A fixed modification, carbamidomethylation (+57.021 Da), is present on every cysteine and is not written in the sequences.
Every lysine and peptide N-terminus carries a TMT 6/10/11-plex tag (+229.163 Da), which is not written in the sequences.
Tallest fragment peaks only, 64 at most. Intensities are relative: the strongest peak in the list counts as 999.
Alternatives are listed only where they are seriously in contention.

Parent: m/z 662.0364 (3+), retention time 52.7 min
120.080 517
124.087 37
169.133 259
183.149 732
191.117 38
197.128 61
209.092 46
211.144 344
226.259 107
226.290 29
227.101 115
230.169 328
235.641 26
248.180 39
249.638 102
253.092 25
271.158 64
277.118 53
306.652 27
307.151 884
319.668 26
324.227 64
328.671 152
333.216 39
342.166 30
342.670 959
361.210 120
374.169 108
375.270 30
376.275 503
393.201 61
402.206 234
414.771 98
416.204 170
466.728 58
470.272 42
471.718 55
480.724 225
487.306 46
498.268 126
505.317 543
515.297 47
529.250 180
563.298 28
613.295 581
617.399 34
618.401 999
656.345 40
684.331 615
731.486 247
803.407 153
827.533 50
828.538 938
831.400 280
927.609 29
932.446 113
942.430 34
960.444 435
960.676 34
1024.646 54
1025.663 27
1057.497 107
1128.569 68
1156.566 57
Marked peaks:
y3 618.401
b4^2 342.670
y5 828.538
b3^2 307.151
internal PI-CO 183.149
b4 684.331
b3 613.295
y2 505.317
Imm-F 120.080
y1 376.275
b6 960.444
internal PI 211.144
whole tag 230.169
b5 831.400
internal PV-CO 169.133
y4 731.486
b6^2 480.724
b7^2 529.250
b5^2 416.204
a5 803.407
b2 498.268
b1 361.210
internal EP 227.101
a6 932.446
internal FEP 374.169
b7 1057.497
b2^2 249.638
y5^2 414.771
a8 1128.569
internal PIL 324.227
internal PV 197.128
b8 1156.566
b6-H2O^2 471.718
internal FE 277.118
internal EP-H2O 209.092
y2-H2O 487.306
a2 470.272
a1 333.216
b6-H2O 942.430
y6 927.609
internal HD 253.092
Likeliest peptide: MHDAFEPVPILEK, 99%
PTMs: only the fixed ones
Chemical formula: C86[13C]8H148N18[15N]2O24S
Calculated monoisotopic mass: 1983.0905 Da
Precursor mass error: -1.6 ppm
Explained intensity: 90%
Protein: Vam6/Vps39-like protein (VPS39, Q96JC1)
Location: 1-13
Organism: Homo sapiens
Measured neutral mass: 1983.087 Da

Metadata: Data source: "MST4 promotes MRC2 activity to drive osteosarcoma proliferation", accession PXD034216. The sample under study is from Homo sapiens. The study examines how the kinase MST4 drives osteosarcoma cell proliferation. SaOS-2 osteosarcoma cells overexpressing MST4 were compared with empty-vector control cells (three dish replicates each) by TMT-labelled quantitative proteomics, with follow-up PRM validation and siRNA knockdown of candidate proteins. Recorded for this sample: strain: SaOS-2; material: osteosarcoma cells; tmt mix: MST4 overexpression and empty vector control, three replicates each. The proteins underwent trypsin digestion. Spectra were recorded on Orbitrap Fusion using HCD fragmentation.